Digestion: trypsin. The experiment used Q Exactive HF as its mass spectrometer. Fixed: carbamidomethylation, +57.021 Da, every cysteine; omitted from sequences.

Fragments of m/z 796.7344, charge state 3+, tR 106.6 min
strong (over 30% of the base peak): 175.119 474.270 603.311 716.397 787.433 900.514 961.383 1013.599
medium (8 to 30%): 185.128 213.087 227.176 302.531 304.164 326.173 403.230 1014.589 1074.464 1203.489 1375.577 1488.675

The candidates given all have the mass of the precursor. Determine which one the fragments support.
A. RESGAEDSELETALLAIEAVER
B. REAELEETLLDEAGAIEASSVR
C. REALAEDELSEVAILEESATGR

(A)
Count the b and y ions that match: 14 for A, 1 for B and 1 for C.

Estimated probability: 0.99
Marked peaks: 175.119 y1, 185.128 AL internal, 227.176 LL internal, 304.164 y2, 403.230 y3, 474.270 y4, 603.311 y5, 716.397 y6, 787.433 y7, 900.514 y8, 961.383 b9, 1013.599 y9, 1074.464 b10, 1203.489 b11, 1375.577 b13, 1488.675 b14